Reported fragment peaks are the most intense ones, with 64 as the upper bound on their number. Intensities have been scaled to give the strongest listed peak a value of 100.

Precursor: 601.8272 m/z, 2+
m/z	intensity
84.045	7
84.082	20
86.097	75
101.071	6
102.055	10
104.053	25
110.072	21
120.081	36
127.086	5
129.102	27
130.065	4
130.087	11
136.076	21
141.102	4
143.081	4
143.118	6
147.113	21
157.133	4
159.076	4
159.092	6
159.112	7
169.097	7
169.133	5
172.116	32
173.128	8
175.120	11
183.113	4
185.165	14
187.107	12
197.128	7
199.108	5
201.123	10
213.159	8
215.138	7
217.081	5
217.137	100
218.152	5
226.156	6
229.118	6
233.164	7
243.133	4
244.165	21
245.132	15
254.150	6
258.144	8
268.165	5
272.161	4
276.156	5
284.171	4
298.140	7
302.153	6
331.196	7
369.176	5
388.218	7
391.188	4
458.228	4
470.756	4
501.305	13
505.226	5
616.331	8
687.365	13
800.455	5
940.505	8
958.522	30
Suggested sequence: MIGTLADIGSPK 99%
PTMs: none | Chemical formula: C52H91N13O17S | Calculated monoisotopic mass: 1201.6377 Da | Error: +1.8 ppm | Intensity explained: 61% | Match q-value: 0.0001 | Protein's organism: Caenorhabditis elegans | Order not shown by the fragments: M1-I2
Annotated peaks: 84.082 -> imm. K-NH3, 86.097 -> imm. L/I, 104.053 -> imm. M, 129.102 -> y1-H2O, 130.087 -> y1-NH3, 147.113 -> y1, 159.076 -> GT internal, 197.128 -> TL-H2O internal, 201.123 -> DI-CO internal, 215.138 -> TL internal, 217.137 -> a2, 226.156 -> y2-H2O, 229.118 -> DI internal, 244.165 -> y2, 245.132 -> b2, 254.150 -> IGT-H2O internal, 258.144 -> IGS internal, 272.161 -> IGT internal, 302.153 -> b3, 331.196 -> y3, 388.218 -> y4, 470.756 -> y10-H2O++, 501.305 -> y5, 616.331 -> y6, 687.365 -> y7, 800.455 -> y8, 940.505 -> y10-H2O, 958.522 -> y10

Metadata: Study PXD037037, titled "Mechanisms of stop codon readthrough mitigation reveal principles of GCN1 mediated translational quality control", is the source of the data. The study covers Caenorhabditis elegans and Homo sapiens. The sample was digested using trypsin. For these measurements the instrument was Q Exactive HF and fragmentation was done by HCD.